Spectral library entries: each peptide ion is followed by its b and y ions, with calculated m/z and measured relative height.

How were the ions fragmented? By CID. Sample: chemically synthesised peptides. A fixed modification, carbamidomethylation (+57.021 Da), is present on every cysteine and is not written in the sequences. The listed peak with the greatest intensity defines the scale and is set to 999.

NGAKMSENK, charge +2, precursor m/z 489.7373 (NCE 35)
Mz 147.113 Int 57 [y1]
Mz 172.072 Int 79 [b2]
Mz 186.106 Int 18 [b4++]
Mz 239.119 Int 13 [y4++]
Mz 243.109 Int 332 [b3]
Mz 261.156 Int 627 [y2]
Mz 295.142 Int 29 [b6++]
Mz 368.687 Int 78 [y6++]
Mz 371.204 Int 46 [b4]
Mz 390.198 Int 122 [y3]
Mz 404.205 Int 175 [y7++]
Mz 432.716 Int 348 [y8++]
Mz 477.230 Int 260 [y4]
Mz 502.244 Int 82 [b5]
Mz 589.276 Int 147 [b6]
Mz 608.271 Int 494 [y5]
Mz 718.319 Int 999 [b7]
Mz 736.366 Int 401 [y6]
Mz 807.403 Int 75 [y7]
Mz 832.362 Int 135 [b8]
Mz 864.424 Int 36 [y8]

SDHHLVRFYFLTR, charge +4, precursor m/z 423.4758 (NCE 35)
Mz 175.119 Int 113 [y1]
Mz 195.129 Int 51 [y3++]
Mz 197.428 Int 17 [b5+++]
Mz 203.066 Int 70 [b2]
Mz 230.450 Int 39 [b6+++]
Mz 239.096 Int 74 [b4++]
Mz 268.663 Int 39 [y4++]
Mz 276.167 Int 499 [y2]
Mz 282.484 Int 35 [b7+++]
Mz 331.507 Int 54 [b8+++]
Mz 334.855 Int 28 [y7+++]
Mz 340.125 Int 48 [b3]
Mz 345.172 Int 50 [b6++]
Mz 350.195 Int 47 [y5++]
Mz 367.878 Int 82 [y8+++]
Mz 385.861 Int 440 [b9+++]
Mz 389.251 Int 620 [y3]
Mz 405.573 Int 463 [y9+++]
Mz 423.222 Int 6 [b7++]
Mz 423.729 Int 6 [y6++]
Mz 434.884 Int 21 [b10+++]
Mz 451.259 Int 120 [y10+++]
Mz 472.579 Int 138 [b11+++]
Mz 477.184 Int 147 [b4]
Mz 496.757 Int 999 [b8++]
Mz 496.946 Int 999 [y11+++]
Mz 501.780 Int 89 [y7++]
Mz 506.261 Int 43 [b12+++]
Mz 535.288 Int 347 [y12+++]
Mz 536.319 Int 207 [y4]
Mz 551.314 Int 388 [y8++]
Mz 578.288 Int 446 [b9++]
Mz 590.268 Int 20 [b5]
Mz 607.856 Int 323 [y9++]
Mz 651.823 Int 400 [b10++]
Mz 676.385 Int 107 [y10++]
Mz 689.337 Int 15 [b6]
Mz 699.382 Int 23 [y5]
Mz 708.365 Int 49 [b11++]
Mz 845.438 Int 2 [b7]
Mz 846.451 Int 5 [y6]
Mz 1155.569 Int 1 [b9]

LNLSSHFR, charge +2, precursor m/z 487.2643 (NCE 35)
Mz 175.119 Int 73 [y1]
Mz 228.134 Int 325 [b2]
Mz 273.643 Int 15 [y4++]
Mz 317.159 Int 23 [y5++]
Mz 322.187 Int 106 [y2]
Mz 341.218 Int 78 [b3]
Mz 373.701 Int 233 [y6++]
Mz 400.208 Int 30 [b7++]
Mz 428.250 Int 77 [b4]
Mz 430.722 Int 227 [y7++]
Mz 459.246 Int 650 [y3]
Mz 515.282 Int 19 [b5]
Mz 546.278 Int 273 [y4]
Mz 633.310 Int 478 [y5]
Mz 652.341 Int 59 [b6]
Mz 746.394 Int 999 [y6]
Mz 799.410 Int 46 [b7]
Mz 860.437 Int 42 [y7]

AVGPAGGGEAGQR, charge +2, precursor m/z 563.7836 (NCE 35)
Mz 171.113 Int 5 [b2]
Mz 175.119 Int 5 [y1]
Mz 228.134 Int 7 [b3]
Mz 303.178 Int 5 [y2]
Mz 309.154 Int 1 [y6++]
Mz 325.187 Int 4 [b4]
Mz 337.664 Int 1 [y7++]
Mz 360.199 Int 27 [y3]
Mz 366.175 Int 1 [y8++]
Mz 396.224 Int 34 [b5]
Mz 401.694 Int 4 [y9++]
Mz 431.236 Int 41 [y4]
Mz 450.220 Int 283 [y10++]
Mz 453.246 Int 36 [b6]
Mz 478.731 Int 999 [y11++]
Mz 510.267 Int 17 [b7]
Mz 528.265 Int 34 [y12++]
Mz 560.279 Int 1 [y5]
Mz 567.289 Int 1 [b8]
Mz 617.300 Int 43 [y6]
Mz 674.322 Int 86 [y7]
Mz 696.331 Int 17 [b9]
Mz 731.343 Int 145 [y8]
Mz 767.368 Int 15 [b10]
Mz 802.380 Int 27 [y9]
Mz 824.390 Int 3 [b11]
Mz 899.433 Int 29 [y10]
Mz 952.448 Int 8 [b12]
Mz 956.454 Int 68 [y11]
Mz 1055.523 Int 1 [y12]

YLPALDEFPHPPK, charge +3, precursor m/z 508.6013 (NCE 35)
Mz 147.113 Int 1 [y1]
Mz 239.642 Int 1 [y4++]
Mz 244.166 Int 1 [y2]
Mz 277.155 Int 82 [b2]
Mz 288.169 Int 1 [y5++]
Mz 341.218 Int 5 [y3]
Mz 361.703 Int 3 [y6++]
Mz 374.207 Int 1 [b3]
Mz 426.224 Int 3 [y7++]
Mz 445.245 Int 1 [b4]
Mz 478.277 Int 1 [y4]
Mz 483.738 Int 3 [y8++]
Mz 540.280 Int 3 [y9++]
Mz 558.329 Int 1 [b5]
Mz 575.330 Int 4 [y5]
Mz 575.798 Int 4 [y10++]
Mz 592.293 Int 1 [b10++]
Mz 624.325 Int 999 [y11++]
Mz 673.356 Int 1 [b6]
Mz 680.867 Int 4 [y12++]
Mz 689.346 Int 1 [b12++]
Mz 722.398 Int 1 [y6]
Mz 802.398 Int 1 [b7]
Mz 851.441 Int 1 [y7]
Mz 949.467 Int 1 [b8]
Mz 966.468 Int 1 [y8]
Mz 1079.552 Int 1 [y9]
Mz 1247.642 Int 1 [y11]

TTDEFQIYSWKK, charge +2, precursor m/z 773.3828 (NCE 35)
Mz 275.208 Int 77 [y2]
Mz 318.130 Int 55 [b3]
Mz 447.172 Int 131 [b4]
Mz 461.287 Int 148 [y3]
Mz 476.766 Int 12 [y7++]
Mz 548.319 Int 559 [y4]
Mz 550.300 Int 106 [y8++]
Mz 594.241 Int 95 [b5]
Mz 614.822 Int 413 [y9++]
Mz 672.335 Int 818 [y10++]
Mz 700.330 Int 5 [b11++]
Mz 711.382 Int 999 [y5]
Mz 722.859 Int 256 [y11++]
Mz 824.466 Int 599 [y6]
Mz 835.383 Int 164 [b7]
Mz 952.525 Int 576 [y7]
Mz 998.447 Int 100 [b8]
Mz 1085.479 Int 55 [b9]
Mz 1099.594 Int 606 [y8]
Mz 1228.636 Int 158 [y9]
Mz 1271.558 Int 53 [b10]
Mz 1343.663 Int 298 [y10]
Mz 1399.653 Int 22 [b11]
Mz 1444.711 Int 10 [y11]

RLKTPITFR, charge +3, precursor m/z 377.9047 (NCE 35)
Mz 175.119 Int 36 [y1]
Mz 212.121 Int 17 [y3++]
Mz 250.171 Int 113 [b4++]
Mz 268.663 Int 14 [y4++]
Mz 270.192 Int 29 [b2]
Mz 298.698 Int 67 [b5++]
Mz 317.190 Int 941 [y5++]
Mz 322.187 Int 77 [y2]
Mz 355.240 Int 252 [b6++]
Mz 367.713 Int 144 [y6++]
Mz 398.287 Int 999 [b3]
Mz 423.235 Int 626 [y3]
Mz 431.761 Int 4 [y7++]
Mz 479.298 Int 15 [b8++]
Mz 488.303 Int 21 [y8++]
Mz 499.335 Int 196 [b4]
Mz 536.319 Int 188 [y4]
Mz 633.372 Int 273 [y5]
Mz 709.472 Int 3 [b6]
Mz 734.420 Int 14 [y6]
Mz 862.515 Int 2 [y7]
Mz 957.588 Int 1 [b8]